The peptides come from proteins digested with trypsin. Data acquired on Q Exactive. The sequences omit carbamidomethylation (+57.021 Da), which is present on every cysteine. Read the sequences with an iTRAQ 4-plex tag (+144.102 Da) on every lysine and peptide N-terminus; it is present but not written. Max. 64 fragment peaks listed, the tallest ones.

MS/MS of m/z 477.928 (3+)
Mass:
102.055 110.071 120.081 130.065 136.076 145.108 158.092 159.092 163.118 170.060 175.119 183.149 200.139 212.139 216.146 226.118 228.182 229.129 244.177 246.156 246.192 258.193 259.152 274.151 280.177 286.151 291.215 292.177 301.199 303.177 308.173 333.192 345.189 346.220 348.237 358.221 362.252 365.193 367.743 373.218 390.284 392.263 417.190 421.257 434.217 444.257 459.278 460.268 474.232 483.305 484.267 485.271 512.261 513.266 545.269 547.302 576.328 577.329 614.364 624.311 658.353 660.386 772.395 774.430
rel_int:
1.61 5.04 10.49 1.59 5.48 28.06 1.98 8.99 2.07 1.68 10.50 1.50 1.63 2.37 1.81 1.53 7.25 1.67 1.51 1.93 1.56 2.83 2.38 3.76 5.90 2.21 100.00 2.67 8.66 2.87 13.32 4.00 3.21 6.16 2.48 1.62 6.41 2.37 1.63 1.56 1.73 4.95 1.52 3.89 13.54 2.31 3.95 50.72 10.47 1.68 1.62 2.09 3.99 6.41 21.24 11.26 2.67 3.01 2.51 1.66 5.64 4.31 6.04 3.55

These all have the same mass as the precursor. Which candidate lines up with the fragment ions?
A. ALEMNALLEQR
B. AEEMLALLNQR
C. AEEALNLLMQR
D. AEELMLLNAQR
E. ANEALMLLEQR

Option C.

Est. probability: 99%
Ions assigned:
- 102.055: imm. E
- 145.108: tag ion
- 158.092: y1-17
- 175.119: y1
- 216.146: b1
- 274.151: y4^2+
- 286.151: y2-17
- 303.177: y2
- 345.189: b2
- 417.190: y3-17
- 434.217: y3
- 444.257: y7^2+
- 474.232: b3
- 545.269: b4
- 547.302: y4
- 658.353: b5
- 660.386: y5
- 772.395: b6
- 774.430: y6